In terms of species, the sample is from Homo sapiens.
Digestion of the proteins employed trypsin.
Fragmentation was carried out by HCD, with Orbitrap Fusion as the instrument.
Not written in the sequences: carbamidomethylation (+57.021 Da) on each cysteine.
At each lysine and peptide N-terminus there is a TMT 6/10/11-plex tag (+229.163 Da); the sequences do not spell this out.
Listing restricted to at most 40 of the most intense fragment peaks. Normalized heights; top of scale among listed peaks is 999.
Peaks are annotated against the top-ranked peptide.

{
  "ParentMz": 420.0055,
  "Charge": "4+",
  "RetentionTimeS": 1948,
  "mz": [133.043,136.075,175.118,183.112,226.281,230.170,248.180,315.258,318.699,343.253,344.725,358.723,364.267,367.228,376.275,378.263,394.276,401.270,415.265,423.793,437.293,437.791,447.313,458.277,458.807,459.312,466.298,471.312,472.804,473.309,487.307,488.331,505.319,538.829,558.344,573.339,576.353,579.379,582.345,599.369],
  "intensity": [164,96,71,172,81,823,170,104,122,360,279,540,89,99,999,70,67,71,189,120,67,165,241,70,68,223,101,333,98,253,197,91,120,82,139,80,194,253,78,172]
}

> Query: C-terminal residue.
Lysine, i.e. K.

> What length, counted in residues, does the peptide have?
10 residues long.

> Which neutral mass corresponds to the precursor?
1675.993 Da, where the mass equals 4 times (m/z − 1.00728).

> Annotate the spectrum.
{"y1": 376.275, "b1": 367.228, "b2": 466.298, "b3": 579.379, "b4++": 358.723, "b5++": 415.265, "imm(C(cam))": 133.043, "cleaved tag": 230.170}

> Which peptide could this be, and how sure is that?
HVLHLVCNVK, confident

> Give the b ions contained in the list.
b1, b2, b3, b4 and b5.

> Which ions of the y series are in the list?
y1.